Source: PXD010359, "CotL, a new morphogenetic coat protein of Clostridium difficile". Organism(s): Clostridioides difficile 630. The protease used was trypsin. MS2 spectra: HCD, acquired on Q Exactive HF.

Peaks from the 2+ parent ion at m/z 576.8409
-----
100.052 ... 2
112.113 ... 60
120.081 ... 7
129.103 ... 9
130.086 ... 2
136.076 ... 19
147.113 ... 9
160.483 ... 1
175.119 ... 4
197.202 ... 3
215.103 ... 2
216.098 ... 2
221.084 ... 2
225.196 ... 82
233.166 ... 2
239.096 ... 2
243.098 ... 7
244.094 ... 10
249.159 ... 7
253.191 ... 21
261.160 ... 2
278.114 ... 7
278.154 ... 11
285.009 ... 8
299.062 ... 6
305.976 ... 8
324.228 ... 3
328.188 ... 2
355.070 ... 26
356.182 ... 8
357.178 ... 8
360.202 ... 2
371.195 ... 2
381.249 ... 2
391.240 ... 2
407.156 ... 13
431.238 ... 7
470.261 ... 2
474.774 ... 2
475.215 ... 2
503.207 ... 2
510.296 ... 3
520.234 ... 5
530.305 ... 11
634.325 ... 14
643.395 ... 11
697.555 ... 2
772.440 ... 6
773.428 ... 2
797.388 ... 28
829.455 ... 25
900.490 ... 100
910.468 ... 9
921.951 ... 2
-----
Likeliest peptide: [Delta:H(2)C(2)]-IIAGELVAGGAR
Estimated confidence: 0.85
Alternative assignments: other (confidence 0.15)
Modifications: an acetaldehyde adduct on the N-terminus; Theoretical neutral mass: 1151.6663 Da; Precursor error: +0.9 ppm; Cleavages seen: 8 of 11; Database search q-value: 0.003; Species: Clostridioides difficile; Order taken from the database: I1-I2, G9-A11
Peak labels: y10 900.490, a2 225.196, a1 112.113, y9 829.455, b2 253.191, y7 643.395, y6 530.305, y5 431.238, y8 772.440, y1 175.119, b5 510.296, b3 324.228, internal IAGE 371.195, y4 360.202, b4 381.249